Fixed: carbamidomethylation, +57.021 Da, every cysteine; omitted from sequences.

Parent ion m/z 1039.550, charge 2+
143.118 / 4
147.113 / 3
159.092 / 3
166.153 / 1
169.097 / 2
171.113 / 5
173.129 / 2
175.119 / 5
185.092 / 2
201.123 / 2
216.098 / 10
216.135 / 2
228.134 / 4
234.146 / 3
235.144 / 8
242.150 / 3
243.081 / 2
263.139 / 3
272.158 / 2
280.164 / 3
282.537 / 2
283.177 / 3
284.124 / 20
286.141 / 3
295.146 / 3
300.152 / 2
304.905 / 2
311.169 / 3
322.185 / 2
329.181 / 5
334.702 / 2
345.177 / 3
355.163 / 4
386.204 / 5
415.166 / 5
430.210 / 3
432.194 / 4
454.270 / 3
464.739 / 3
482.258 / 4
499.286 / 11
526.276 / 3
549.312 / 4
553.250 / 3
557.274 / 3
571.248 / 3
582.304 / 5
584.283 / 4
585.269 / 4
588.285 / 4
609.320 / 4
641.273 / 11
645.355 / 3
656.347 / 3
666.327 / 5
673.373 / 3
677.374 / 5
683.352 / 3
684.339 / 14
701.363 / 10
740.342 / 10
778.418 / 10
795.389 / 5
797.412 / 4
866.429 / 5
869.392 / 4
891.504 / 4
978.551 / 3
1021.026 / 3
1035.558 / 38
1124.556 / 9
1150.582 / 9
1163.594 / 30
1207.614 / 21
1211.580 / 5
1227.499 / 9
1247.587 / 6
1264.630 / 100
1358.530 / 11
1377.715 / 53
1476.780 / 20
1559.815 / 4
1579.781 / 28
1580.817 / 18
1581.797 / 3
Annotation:
y1 175.12
y2 322.19
y4 549.31
y6 677.37
y7 778.42
y8 891.50
y10 1035.56
y11 1150.58
y12 1207.61
y13 1264.63
y14 1377.72
y15 1476.78
b3 329.18
b6 701.36
y13-NH3 1247.59
b3-H2O 311.17
b5-H2O 584.28
b5-NH3 585.27
b6-H2O 683.35
b6-NH3 684.34
b7-NH3 797.41
a6 673.37
internal IG-CO 143.12
internal IG 171.11
internal SL-CO 173.13
internal SL 201.12
internal TN 216.10
internal NL 228.13
internal LTG 272.16
internal CVIG 430.21
Likeliest peptide: ITNLCVIGGDGSLTGANIFR (about even); or ITNLCVIGGDGSLTGANLFR (less likely)

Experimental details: The sample comes from Homo sapiens. Recorded for this sample: material: colon mucosa biopsy (sigmoid); clinical group: healthy control; method: nanoLC C18, Q Exactive Plus, positive DDA, label-free. Fragmented by HCD.